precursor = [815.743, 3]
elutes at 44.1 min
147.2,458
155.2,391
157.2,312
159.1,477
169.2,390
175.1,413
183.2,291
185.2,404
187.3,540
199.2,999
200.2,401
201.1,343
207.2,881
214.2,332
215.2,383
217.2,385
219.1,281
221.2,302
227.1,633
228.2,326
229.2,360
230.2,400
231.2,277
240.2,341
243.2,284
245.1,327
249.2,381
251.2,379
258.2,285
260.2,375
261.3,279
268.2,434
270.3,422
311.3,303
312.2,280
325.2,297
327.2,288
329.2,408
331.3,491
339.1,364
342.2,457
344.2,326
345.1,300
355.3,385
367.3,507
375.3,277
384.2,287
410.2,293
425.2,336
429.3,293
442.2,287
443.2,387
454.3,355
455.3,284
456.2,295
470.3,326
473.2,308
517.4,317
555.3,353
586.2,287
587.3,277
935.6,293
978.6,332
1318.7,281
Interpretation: LLDSPGIVFANPGDNSDESSVALK
Est. probability: 99%
Chemical formula: C106H169N27O39 | Monoisotopic mass: 2444.2071 Da | Explained intensity: 24% | Cleavages seen: 10 of 23 | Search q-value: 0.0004 | Taxon: Apis mellifera | Order not shown by the fragments: P5-N11, P12-N15, S16-D17, E18-S19, S20-V21
Peak labels:
- y1 +K, 147.2
- y2 +L, 260.2
- y3 +A, 331.3
- y5 +SV, 517.4
- y7++ +ES, 367.3
- y9 +SD, 935.6
- y13, 1318.7
- b2 +LL, 227.1
- b3 +D, 342.2
- b4 +S, 429.3
- y2-NH3, 243.2
- b3-NH3, 325.2
- a2, 199.2

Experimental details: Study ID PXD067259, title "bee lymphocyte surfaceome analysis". The sample was taken from Apis mellifera. The sample: material: hemocytes; extract: cell-surface tryptic shaving peptides. The digesting enzyme was trypsin. Peptides were fragmented with HCD and the spectra were recorded on Orbitrap Exploris 240. Fragments were measured at unit resolution, so match them within 0.5 m/z.